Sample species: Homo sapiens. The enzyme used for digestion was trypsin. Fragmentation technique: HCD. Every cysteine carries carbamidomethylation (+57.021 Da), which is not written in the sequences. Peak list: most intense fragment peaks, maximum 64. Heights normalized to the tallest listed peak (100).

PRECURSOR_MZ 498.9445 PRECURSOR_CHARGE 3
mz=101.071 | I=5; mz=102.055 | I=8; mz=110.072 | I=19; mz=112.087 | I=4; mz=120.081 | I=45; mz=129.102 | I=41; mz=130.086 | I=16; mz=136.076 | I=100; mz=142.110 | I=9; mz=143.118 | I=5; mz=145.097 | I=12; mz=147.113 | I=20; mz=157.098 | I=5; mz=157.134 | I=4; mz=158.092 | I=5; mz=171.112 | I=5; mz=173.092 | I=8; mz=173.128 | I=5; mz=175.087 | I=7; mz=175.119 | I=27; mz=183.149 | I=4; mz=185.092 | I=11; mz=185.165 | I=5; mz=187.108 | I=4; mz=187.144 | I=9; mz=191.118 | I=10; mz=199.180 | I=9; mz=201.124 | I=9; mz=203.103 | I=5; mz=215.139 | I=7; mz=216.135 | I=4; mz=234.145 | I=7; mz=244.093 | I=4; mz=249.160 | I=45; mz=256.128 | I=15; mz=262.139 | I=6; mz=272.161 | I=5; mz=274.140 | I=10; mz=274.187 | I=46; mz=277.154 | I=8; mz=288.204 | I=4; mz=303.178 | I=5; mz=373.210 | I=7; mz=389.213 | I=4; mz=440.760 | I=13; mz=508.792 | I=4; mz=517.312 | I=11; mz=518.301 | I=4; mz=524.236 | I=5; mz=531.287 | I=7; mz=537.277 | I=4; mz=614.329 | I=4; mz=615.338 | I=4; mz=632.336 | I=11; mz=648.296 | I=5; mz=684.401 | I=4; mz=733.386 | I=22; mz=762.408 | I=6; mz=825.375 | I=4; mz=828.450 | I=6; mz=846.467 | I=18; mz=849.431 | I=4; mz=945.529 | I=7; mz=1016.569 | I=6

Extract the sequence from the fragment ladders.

The precursor ion (m/z 498.9445, charge 3+) has a neutral mass of 1493.812 Da.

Series: y; read from: C-terminus; start: water plus a proton (19.018):
y1 175.119: +156.101 = R
y2 274.187: +99.068 = V
y3 389.213: +115.026 = D
y4 517.312: +128.099 = K
y5 632.336: +115.024 = a gap consistent with D
y6 733.386: +101.050 = T
y7 846.467: +113.081 = L/I
y8 945.529: +99.062 = V
y9 1016.569: +71.040 = A
MH+ - last y ion: 478.25 = a gap that this step does not resolve

So far the sequence reads {478.25}AVLT{115.024}KDVR, with masses in place of the unread parts. L is written for L/I.

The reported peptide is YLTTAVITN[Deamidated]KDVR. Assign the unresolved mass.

YLTT accounts for the 478.25 gap (calc. 478.243).
N[Deamidated] accounts for the 115.024 gap (calc. 115.027).
Whole peptide: calculated 1493.809 Da, measured 1493.812.

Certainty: confident, 99%
Peak identities: 136.08 imm. Y, 274.19 y2, 249.16 a2, 175.12 y1, 733.39 y6, 846.47 y7, 256.13 TTA-18 internal, 145.10 TA-28 internal, 517.31 y4, 185.09 TT-18 internal, 632.34 y5, 274.14 TTA internal, 187.14 LT-28 internal, 277.15 b2, 173.09 TA internal, 373.21 y10^3, 945.53 y8, 215.14 LT internal, 1016.57 y9, 828.45 y7-18, 143.12 AV-28 internal, 272.16 TAV internal, 203.10 TT internal, 171.11 AV internal, 158.09 y1-17, 112.09 imm. R-17, 508.79 y9^2, 614.33 y5-18, 389.21 y3